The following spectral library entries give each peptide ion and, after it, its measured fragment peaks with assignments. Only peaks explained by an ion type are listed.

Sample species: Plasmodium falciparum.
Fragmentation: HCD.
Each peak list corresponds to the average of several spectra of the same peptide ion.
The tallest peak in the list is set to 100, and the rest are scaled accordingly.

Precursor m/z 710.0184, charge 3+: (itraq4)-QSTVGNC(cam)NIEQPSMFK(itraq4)
129.102; 10 = VG-28 internal
133.043; 11 = immonium C(cam)
145.108; 35 = whole tag
157.097; 6 = VG internal
167.082; 6 = PS-18 internal
172.072; 8 = GN internal
185.092; 9 = PS internal
200.140; 7 = NI-28 internal
215.139; 5 = IE-28 internal
228.135; 5 = NI internal
240.098; 8 = EQ-18 internal
243.134; 4 = IE internal
245.171; 3 = a1
258.109; 4 = EQ internal
273.168; 12 = b1
275.081; 13 = NC(cam) internal
291.215; 100 = y1
298.122; 5 = PSM-18 internal
316.133; 4 = PSM internal
360.201; 5 = b2
377.208; 7 = y5(2+)
432.232; 7 = y6-18(2+)
438.284; 45 = y2
443.238; 14 = b3-18
461.249; 20 = b3
532.322; 7 = a4
542.307; 14 = b4-18
560.318; 31 = b4
569.324; 17 = y3
617.339; 18 = b5
638.352; 3 = y4-18
656.357; 21 = y4
731.382; 23 = b6
735.399; 4 = y5-18
753.410; 64 = y5
864.445; 14 = y6-17
891.412; 7 = b7
988.428; 4 = b8-17
992.501; 3 = y7-18
1005.455; 20 = b8
1010.513; 7 = y7
How sure: 99%

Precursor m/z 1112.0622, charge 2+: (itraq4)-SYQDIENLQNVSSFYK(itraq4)
101.071; 2 = immonium Q
136.076; 5 = immonium Y
145.108; 10 = whole tag
204.146; 4 = a1
214.118; 2 = NV internal
228.133; 2 = NL internal
232.141; 13 = b1
243.109; 1 = QN internal
244.094; 3 = QD internal
291.215; 37 = y1
357.176; 3 = QDI internal
367.211; 3 = a2
395.205; 9 = b2
454.279; 35 = y2
495.270; 9 = a3
523.264; 22 = b3
601.347; 16 = y3
620.281; 4 = b4-18
621.263; 4 = b4-17
638.291; 100 = b4
670.367; 2 = y4-18
688.380; 19 = y4
723.383; 5 = a5
751.376; 20 = b5
757.402; 2 = y5-18
775.412; 30 = y5
852.421; 2 = a6
874.482; 9 = y6
880.419; 17 = b6
971.500; 2 = y7-17
977.435; 2 = b7-17
988.522; 12 = y7
994.460; 14 = b7
1107.547; 11 = b8
1116.586; 5 = y8
1229.665; 3 = y9
1343.714; 8 = y10
How sure: 99%